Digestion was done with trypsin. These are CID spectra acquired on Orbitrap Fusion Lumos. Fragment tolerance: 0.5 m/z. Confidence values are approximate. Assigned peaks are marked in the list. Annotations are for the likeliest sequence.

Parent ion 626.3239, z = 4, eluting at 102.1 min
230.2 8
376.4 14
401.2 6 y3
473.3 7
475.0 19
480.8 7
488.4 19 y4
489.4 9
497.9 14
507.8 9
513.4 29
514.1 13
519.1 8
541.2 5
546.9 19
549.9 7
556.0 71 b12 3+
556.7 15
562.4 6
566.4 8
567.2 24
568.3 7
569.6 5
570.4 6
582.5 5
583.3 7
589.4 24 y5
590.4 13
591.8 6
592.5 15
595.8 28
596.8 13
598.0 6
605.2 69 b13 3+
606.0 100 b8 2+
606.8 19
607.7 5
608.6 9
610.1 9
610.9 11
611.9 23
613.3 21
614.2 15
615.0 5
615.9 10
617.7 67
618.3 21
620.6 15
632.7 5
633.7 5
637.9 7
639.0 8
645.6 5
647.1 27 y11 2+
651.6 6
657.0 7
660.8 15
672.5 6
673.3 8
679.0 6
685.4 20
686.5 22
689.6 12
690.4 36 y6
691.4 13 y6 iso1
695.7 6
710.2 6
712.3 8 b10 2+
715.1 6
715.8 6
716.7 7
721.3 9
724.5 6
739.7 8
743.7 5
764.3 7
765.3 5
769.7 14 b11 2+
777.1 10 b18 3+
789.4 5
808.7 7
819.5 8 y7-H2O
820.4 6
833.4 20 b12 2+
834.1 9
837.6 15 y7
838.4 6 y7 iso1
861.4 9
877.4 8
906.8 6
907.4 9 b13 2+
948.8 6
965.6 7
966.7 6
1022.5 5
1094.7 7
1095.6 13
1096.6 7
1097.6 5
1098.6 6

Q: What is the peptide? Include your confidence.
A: [+229.1629]-MVLSRPC[+57.0215]HPDDQFTTSILR
ID confidence: confident

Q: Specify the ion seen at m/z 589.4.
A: At m/z 589.4: y5, corresponding to the last 5 residues (TSILR), charge 1+.

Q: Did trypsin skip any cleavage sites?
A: No missed sites.

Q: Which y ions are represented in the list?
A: y3, y4, y5, y6, y7 and y11.